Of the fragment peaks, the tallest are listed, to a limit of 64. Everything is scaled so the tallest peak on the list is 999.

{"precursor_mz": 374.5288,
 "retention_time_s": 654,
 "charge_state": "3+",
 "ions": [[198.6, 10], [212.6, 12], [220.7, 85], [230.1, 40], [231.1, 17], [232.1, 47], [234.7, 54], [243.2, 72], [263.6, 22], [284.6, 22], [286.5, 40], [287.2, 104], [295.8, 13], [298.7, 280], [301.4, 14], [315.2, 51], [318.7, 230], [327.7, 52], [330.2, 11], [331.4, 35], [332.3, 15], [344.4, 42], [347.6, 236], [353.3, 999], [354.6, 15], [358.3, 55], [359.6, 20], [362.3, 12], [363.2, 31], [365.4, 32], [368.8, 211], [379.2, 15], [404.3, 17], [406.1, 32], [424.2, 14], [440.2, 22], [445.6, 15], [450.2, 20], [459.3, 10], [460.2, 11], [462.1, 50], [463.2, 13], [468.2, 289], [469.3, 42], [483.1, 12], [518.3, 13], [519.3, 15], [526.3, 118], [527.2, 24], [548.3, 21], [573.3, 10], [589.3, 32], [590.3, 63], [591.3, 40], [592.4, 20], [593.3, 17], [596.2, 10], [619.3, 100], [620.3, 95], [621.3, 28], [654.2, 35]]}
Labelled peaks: y2 +GR at 232.1, y4 +FM(ox) at 526.3, y4^2+ at 263.6, y5 +Q at 654.2, y5^2+ at 327.7, b1 +(tmt)-T at 331.4, b2 +H at 468.2, b3^2+ +Q at 298.7, a2 at 440.2, p-H2O^3+ at 368.8, b2 13C at 469.3, y4 13C at 527.2
Best hit: (tmt)-THQFM(ox)GR (0.95)
Mods: a TMT 6/10/11-plex tag on the N-terminus and oxidation on M5 | Calculated monoisotopic mass: 1120.5651 Da | Mass error: -0.4 ppm | Intensity explained: 29% | Bonds covered: 4 of 6 | Species: Mus musculus | Precursor neutral mass: 1120.565 Da

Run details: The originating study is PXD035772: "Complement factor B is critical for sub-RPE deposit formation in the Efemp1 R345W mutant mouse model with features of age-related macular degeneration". The biological material was derived from Mus musculus. Proteolysis was carried out with trypsin. MS2 spectra: CID, acquired on Orbitrap Fusion Lumos. MS2 resolution: low (0.5 m/z tolerance).